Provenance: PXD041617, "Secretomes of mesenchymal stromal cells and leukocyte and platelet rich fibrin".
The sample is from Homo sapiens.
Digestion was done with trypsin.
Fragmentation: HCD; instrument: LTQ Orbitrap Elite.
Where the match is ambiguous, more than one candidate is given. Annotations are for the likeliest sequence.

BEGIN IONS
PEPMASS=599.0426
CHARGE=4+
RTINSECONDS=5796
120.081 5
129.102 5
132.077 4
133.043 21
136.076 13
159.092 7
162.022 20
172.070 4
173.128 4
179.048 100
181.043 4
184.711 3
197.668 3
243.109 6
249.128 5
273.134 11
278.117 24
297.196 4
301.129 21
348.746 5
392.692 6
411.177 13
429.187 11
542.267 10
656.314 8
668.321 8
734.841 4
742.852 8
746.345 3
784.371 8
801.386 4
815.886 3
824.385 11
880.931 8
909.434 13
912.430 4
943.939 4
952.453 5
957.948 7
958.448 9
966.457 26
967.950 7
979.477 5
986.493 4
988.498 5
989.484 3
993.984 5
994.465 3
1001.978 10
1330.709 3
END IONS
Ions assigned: 179.048 is y1 +C[+57.0215], 278.117 is y2 +V, 301.129 is b2 +HY, 429.187 is b3 +Q, 542.267 is b4 +I, 656.314 is b5 +N, 784.371 is b6 +Q, 392.692 is b6^2, 912.430 is b7 +Q, 742.852 is b11^2, 824.385 is b12^2 +Y, 880.931 is b13^2 +L, 966.457 is b15^2 +GN, 1001.978 is b16^2 +A, 668.321 is b16^3, 411.177 is b3-H2O, 957.948 is b15-NH3^2, 273.134 is a2, 172.070 is internal GN, 243.109 is internal NQ, 133.043 is imm. C(cam), 136.076 is imm. Y, 159.092 is imm. W, 958.448 is b15-NH3^2 isotope
Sequence: HYQINQQWERTYLGNALVC[+57.0215], 99%
Modified residues: carbamidomethylation on C19; Calculated monoisotopic mass: 2392.1382 Da; Mass error: +1.3 ppm; Matched intensity: 73%; Measured neutral mass: 2392.141 Da